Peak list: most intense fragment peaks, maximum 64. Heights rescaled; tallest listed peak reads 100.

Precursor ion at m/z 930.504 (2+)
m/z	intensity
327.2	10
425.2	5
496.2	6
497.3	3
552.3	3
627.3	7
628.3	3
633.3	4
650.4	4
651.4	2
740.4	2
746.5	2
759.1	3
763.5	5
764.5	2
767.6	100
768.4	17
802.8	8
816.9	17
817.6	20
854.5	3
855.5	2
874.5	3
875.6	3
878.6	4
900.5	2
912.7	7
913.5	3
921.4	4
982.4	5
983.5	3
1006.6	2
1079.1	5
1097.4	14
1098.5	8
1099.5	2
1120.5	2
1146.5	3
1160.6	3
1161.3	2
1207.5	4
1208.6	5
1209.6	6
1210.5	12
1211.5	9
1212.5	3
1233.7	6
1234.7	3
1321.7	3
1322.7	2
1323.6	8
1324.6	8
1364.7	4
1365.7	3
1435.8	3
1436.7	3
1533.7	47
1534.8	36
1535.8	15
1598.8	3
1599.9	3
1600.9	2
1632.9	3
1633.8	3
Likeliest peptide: NIVPILLDQNIMAYDK [secure, 99%]
Formula: C84H138N20O25S
Explained intensity: 74%
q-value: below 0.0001
Neutral mass: 1858.993 Da
Ion assignments: 425.2 y3, 496.2 y4, 627.3 y5, 740.4 y6, 854.5 y7, 982.4 y8, 1097.4 y9, 1210.5 y10, 1323.6 y11, 1436.7 y12, 1533.7 y13, 767.6 y13++, 1632.9 y14, 816.9 y14++, 327.2 b3, 650.4 b6, 763.5 b7, 878.6 b8, 1006.6 b9, 1120.5 b10, 1233.7 b11, 1364.7 b12, 1435.8 b13, 1598.8 b14, 633.3 b6-NH3, 746.5 b7-NH3, 921.4 precursor-H2O++, 628.3 y5 isotope, 764.5 b7 isotope, 855.5 y7 isotope, 983.5 y8 isotope, 1098.5 y9 isotope, 1211.5 y10 isotope, 1234.7 b11 isotope, 1324.6 y11 isotope, 1365.7 b12 isotope, 1534.8 y13 isotope, 1633.8 y14 isotope

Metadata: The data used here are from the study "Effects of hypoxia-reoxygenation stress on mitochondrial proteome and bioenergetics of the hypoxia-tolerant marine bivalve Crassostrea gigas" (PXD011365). Taxon: Magallana gigas. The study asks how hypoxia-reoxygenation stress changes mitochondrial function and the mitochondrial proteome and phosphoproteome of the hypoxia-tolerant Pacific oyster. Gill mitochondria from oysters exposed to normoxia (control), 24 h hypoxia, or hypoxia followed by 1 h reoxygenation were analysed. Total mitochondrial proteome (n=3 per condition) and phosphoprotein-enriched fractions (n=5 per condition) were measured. Sample conditions: material: gill mitochondria; extract: phosphoprotein-enriched mitochondrial proteins. The digestion used trypsin. Method used for fragmentation: CID. The fragment scans are low resolution (about ±0.5 m/z).